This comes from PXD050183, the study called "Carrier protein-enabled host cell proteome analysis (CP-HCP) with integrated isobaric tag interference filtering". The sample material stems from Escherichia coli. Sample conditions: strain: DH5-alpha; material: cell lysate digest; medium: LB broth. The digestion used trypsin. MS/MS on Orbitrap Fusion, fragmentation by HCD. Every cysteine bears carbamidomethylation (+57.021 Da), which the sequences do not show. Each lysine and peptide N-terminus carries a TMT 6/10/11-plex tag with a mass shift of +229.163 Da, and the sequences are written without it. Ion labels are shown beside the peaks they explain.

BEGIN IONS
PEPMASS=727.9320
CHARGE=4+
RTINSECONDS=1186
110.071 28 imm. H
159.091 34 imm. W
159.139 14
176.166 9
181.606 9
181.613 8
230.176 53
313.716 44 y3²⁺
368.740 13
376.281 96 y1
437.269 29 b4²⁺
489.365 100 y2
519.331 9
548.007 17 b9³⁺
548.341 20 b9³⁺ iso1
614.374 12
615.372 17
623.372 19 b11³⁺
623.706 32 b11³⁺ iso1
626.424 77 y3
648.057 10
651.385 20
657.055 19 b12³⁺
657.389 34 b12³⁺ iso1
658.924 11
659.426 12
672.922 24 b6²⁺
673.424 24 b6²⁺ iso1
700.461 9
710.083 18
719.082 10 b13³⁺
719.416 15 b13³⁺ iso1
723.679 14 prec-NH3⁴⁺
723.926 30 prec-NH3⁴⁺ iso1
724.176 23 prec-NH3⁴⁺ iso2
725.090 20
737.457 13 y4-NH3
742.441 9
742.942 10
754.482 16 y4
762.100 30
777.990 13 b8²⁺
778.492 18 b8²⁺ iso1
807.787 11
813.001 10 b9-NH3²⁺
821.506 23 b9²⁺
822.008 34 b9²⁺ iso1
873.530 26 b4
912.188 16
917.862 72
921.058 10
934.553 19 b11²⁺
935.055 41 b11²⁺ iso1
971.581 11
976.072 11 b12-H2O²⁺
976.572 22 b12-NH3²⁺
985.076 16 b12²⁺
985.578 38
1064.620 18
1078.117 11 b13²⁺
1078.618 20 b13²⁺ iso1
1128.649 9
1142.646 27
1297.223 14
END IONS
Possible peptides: {"GKNDNKPLSPETWQHLK": "almost certain, 99%"}
Mass error: +8.5 ppm
Intensity explained: 65%
Bond coverage: 10 of 16
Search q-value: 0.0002
Taxon: Escherichia coli